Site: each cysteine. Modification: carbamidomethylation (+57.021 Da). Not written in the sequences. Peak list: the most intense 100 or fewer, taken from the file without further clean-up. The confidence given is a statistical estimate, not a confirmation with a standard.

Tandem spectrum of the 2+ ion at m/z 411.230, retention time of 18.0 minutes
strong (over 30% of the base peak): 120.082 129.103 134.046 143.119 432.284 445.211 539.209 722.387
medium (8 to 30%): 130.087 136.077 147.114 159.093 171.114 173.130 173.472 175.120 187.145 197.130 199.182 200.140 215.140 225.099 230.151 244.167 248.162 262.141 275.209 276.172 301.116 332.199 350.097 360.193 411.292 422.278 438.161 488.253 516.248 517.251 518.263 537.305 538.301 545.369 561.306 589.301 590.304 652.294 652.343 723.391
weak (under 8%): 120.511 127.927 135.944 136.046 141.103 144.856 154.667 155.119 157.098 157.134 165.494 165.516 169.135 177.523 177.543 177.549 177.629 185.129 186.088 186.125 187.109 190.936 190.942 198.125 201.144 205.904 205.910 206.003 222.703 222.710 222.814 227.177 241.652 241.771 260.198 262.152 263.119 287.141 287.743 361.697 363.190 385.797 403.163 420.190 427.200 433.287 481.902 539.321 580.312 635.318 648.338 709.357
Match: VGQDFKK
Confidence: 90%
Modifications: none
Formula: C37H60N10O11
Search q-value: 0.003
From protein: DNA-binding protein HU-alpha (hup, Q1Q4Q2)
Location: 81-87
Species: Kuenenia stuttgartiensis
Measured neutral mass: 820.445 Da
Peptide ends: one end was not made by the enzyme
Order not fixed by the main ion series: none
Assigned peaks: imm F at 120.082; a2 at 129.103; y1-NH3 at 130.087; y1 at 147.114; b2 at 157.098; y2 at 275.209; internal-GQD at 301.116; y6(2+) at 361.697; y3 at 422.278; y4 at 537.305; y5-NH3 at 648.338; y6 at 722.387; y6 13C at 723.391

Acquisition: This sample is of Candidatus Kuenenia stuttgartensis origin. Conditions of this sample: run type: fraction series; strain: CSTR1; material: cell extract; extract: size exclusion fraction F3 (0.5 mL); fraction: F3. The protein sample was treated with trypsin for digestion. MS2 spectra: HCD, acquired on Orbitrap Fusion.